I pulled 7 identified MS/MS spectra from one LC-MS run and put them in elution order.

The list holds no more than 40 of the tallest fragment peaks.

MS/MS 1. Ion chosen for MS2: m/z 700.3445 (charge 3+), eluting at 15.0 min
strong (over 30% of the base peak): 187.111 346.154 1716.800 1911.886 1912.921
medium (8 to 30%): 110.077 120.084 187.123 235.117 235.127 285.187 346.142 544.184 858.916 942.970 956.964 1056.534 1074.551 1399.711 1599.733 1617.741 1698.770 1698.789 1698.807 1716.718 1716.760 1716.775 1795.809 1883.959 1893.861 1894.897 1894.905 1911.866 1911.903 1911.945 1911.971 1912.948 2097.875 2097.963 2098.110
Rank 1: HPEGQLKFHPDTDDVPVPA (prob. 0.90)
Formula: C94H139N25O30
Intensity explained: 42%
Bond coverage: 5 of 18
Taxon: Homo sapiens
Fragment ions: 187.111: y2, 235.117: b2, 346.154: b3-H2O, 858.916: b15(2+), 956.964: b17(2+), 1056.534: b9-H2O, 1074.551: b9, 1599.733: b14-H2O, 1617.741: b14, 1698.789: b15-H2O, 1716.800: b15, 1795.809: b16-H2O, 1894.905: b17-H2O, 1912.921: b17

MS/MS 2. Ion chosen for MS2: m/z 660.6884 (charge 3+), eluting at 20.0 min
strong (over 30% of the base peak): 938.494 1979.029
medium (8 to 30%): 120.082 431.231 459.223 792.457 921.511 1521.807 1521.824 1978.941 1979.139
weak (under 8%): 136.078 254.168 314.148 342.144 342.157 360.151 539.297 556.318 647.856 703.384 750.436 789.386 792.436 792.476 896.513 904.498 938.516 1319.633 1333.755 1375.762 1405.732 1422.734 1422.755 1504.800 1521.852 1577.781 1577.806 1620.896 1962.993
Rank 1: [Gln->pyro-Glu]-QTFVVQLQDPREPRRQ (prob. 0.90)
Formula: C86H138N28O26
Intensity explained: 31%
Bond coverage: 5 of 15
Taxon: Homo sapiens
Fragment ions: 120.082: Imm-F, 342.144: b3-H2O, 360.151: b3, 431.231: a4, 459.223: b4, 539.297: y4-NH3, 647.856: y10(2+), 792.457: internal PREPRR, 921.511: y7-NH3, 938.516: y7, 1405.732: y11-NH3, 1422.755: y11, 1504.800: y12-NH3, 1521.824: y12, 1620.896: y13

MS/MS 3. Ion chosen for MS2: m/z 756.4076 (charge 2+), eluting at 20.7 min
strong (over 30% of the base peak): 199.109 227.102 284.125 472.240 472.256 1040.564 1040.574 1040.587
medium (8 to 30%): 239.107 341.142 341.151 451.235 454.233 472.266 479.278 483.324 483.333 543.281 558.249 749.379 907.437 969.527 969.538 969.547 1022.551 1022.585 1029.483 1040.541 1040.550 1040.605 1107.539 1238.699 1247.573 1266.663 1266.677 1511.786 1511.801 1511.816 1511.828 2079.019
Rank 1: KQLISGNLDAPEGGL (prob. 0.90)
Formula: C65H110N18O23
Intensity explained: 36%
Bond coverage: 4 of 14
Taxon: Homo sapiens
Fragment ions: 284.125: internal DAP, 454.233: y5-H2O, 472.240: y5, 483.333: b4, 543.281: y6, 969.538: b9, 1022.551: b10-H2O, 1029.483: y11, 1040.574: b10, 1266.663: b12, 1511.801: prec

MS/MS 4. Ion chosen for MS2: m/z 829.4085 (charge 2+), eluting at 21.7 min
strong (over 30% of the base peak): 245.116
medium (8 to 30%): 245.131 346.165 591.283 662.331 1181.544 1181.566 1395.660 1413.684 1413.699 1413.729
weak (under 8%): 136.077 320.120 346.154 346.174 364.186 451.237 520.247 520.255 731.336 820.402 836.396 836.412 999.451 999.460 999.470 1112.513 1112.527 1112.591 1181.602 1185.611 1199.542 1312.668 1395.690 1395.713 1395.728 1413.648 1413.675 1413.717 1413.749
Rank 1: NNKYAASSYLSLTPE (prob. 0.99)
Formula: C73H112N18O26
Intensity explained: 57%
Bond coverage: 8 of 14
Fragment ions: 136.077: Imm-Y, 245.116: y2, 346.165: y3, 520.255: b4, 591.283: b5, 662.331: b6, 731.336: b7-H2O, 820.402: prec-H2O(2+), 836.396: b8, 999.451: b9, 1112.527: b10, 1181.566: b11-H2O, 1312.668: b12, 1395.690: b13-H2O, 1413.699: b13

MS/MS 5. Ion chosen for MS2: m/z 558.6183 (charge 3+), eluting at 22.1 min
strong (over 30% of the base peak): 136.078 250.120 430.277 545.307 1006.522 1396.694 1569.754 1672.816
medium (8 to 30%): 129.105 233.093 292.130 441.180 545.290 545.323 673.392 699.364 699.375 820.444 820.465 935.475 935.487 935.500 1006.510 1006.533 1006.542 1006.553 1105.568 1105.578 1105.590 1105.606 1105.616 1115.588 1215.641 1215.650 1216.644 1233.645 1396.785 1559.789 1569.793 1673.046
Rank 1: NYYQVADFKDALAR (prob. 0.99)
Formula: C76H112N20O23
Intensity explained: 40%
Bond coverage: 9 of 13
Taxon: Homo sapiens
Fragment ions: 136.078: Imm-Y, 250.120: a2, 430.277: y4, 441.180: b3, 545.307: y5, 673.392: y6, 820.465: y7, 935.500: y8, 1006.533: y9, 1105.606: y10, 1215.650: y11-H2O, 1216.644: y11-NH3, 1233.645: y11, 1559.789: y13

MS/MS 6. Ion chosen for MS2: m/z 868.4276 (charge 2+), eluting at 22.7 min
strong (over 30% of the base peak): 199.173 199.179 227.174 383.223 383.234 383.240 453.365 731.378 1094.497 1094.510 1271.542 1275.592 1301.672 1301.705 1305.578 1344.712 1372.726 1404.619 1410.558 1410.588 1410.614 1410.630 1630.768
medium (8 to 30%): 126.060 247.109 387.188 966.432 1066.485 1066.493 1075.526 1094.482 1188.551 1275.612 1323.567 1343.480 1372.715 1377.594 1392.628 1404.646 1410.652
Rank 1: IIVSNDQFRDLAEES (prob. 0.90)
Formula: C74H118N20O28
Intensity explained: 30%
Bond coverage: 6 of 14
Taxon: Homo sapiens
Fragment ions: 199.179: a2, 227.174: b2, 1094.510: y9, 1301.672: b11, 1305.578: y11-H2O, 1323.567: y11, 1372.726: b12, 1392.628: y12-H2O, 1410.614: y12

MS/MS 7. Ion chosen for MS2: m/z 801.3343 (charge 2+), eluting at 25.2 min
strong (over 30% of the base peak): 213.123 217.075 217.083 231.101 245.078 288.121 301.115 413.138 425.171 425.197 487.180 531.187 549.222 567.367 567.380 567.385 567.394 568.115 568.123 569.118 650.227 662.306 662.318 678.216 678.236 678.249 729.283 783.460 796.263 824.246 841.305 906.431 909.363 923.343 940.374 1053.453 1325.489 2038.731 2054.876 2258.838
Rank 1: DEGDNFYVIDQGET (prob. 0.90)
Formula: C68H96N16O29
Intensity explained: 35%
Bond coverage: 5 of 13
Taxon: Homo sapiens
Fragment ions: 217.083: a2, 231.101: y2-H2O, 245.078: b2, 288.121: y3-H2O, 301.115: internal DQG, 549.222: y5, 662.306: y6, 678.236: b6, 841.305: b7, 906.431: y8-H2O, 923.343: b8-NH3, 940.374: b8, 1053.453: b9

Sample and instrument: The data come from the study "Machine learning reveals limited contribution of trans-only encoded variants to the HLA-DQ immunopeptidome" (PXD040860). The sample was sourced from Homo sapiens. Experimental condition: run type: fraction series; strain: IHW09084; material: HLA-homozygous B lymphoblastoid cells; medium: RPMI with 15% fetal bovine serum and sodium pyruvate; extract: HLA-DQ-bound peptides (SPVL3 antibody affinity eluate); fraction: RP-HPLC fraction 21. Keep in mind that nobody digested this sample with a protease before measuring it. The instrument in this experiment was TripleTOF 5600.